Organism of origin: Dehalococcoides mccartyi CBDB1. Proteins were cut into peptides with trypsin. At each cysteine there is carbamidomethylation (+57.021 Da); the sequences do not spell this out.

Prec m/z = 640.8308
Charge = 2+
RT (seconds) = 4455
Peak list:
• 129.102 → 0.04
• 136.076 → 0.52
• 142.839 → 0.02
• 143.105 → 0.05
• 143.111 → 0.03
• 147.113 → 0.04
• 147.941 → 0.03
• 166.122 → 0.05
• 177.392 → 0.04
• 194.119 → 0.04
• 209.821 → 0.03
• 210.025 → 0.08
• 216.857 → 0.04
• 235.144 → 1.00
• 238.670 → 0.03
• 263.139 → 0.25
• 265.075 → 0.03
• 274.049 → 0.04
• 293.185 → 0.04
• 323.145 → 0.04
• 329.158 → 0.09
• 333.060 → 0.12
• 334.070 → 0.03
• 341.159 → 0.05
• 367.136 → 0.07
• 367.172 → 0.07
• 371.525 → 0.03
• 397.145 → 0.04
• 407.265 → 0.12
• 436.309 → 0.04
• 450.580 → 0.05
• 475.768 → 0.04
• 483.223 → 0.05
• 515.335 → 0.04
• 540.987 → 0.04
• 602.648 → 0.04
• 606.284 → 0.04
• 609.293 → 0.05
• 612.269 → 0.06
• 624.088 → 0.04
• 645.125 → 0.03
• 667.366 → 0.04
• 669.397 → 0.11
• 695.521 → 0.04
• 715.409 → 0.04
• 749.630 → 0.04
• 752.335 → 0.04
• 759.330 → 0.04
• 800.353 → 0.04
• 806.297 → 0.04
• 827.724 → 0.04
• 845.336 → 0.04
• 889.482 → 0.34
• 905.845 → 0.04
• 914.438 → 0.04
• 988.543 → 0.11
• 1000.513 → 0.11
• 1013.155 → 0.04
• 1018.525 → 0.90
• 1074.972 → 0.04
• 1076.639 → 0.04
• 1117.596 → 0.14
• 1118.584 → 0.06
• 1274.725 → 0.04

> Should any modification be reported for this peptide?
No reportable modification.

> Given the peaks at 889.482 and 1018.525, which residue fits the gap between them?
The gap is 129.043, which matches glutamate (E), residue mass 129.043.

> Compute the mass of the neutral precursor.
M = (m/z − 1.00728) × 2 = 1279.647 Da.

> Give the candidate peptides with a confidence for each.
  YVEGYYVFIK, 99%

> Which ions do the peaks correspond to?
129.10 = y1-H2O; 136.08 = imm Y; 147.11 = y1; 235.14 = a2; 263.14 = b2; 407.27 = y3; 483.22 = internal GYYV; 612.27 = b5; 669.40 = y5; 889.48 = y7; 1000.51 = y8-H2O; 1018.53 = y8; 1117.60 = y9

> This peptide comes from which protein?
Small ribosomal subunit protein bS6 (rpsF, Q3ZY12), residues 68 to 77.

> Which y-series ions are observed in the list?
y1, y3, y5, y7, y8 and y9.

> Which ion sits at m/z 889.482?
m/z 889.482 corresponds to y7, i.e. the last 7 residues (GYYVFIK), charge 1+.

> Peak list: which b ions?
b2 and b5.